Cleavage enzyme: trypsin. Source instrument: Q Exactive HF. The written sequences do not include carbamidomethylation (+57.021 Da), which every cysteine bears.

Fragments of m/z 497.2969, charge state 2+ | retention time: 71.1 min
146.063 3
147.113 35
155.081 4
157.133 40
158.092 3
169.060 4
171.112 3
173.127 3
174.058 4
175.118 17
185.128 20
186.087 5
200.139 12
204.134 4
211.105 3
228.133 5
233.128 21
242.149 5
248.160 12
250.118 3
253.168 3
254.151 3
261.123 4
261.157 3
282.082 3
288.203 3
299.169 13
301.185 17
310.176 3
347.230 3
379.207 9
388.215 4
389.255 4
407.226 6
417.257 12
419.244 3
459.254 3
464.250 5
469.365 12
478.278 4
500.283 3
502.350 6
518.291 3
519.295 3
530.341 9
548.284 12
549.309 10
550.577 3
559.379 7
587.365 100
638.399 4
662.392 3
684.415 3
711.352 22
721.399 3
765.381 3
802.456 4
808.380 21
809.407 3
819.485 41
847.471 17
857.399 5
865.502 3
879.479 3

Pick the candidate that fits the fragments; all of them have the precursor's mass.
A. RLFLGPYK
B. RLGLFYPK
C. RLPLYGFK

Answer: A
Matching b and y ions: 10 for A, 5 for B and 3 for C.

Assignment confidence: 0.99
Marked peaks:
| m/z | ion |
|---|---|
| 587.365 | b5 |
| 819.485 | a7 |
| 147.113 | y1 |
| 847.471 | b7 |
| 417.257 | b3 |
| 530.341 | b4 |
| 407.226 | y3 |
| 502.350 | a4 |
| 464.250 | y4 |
| 419.244 | y7^2 |
| 684.415 | b6 |
| 253.168 | b2-17 |
| 310.176 | y2 |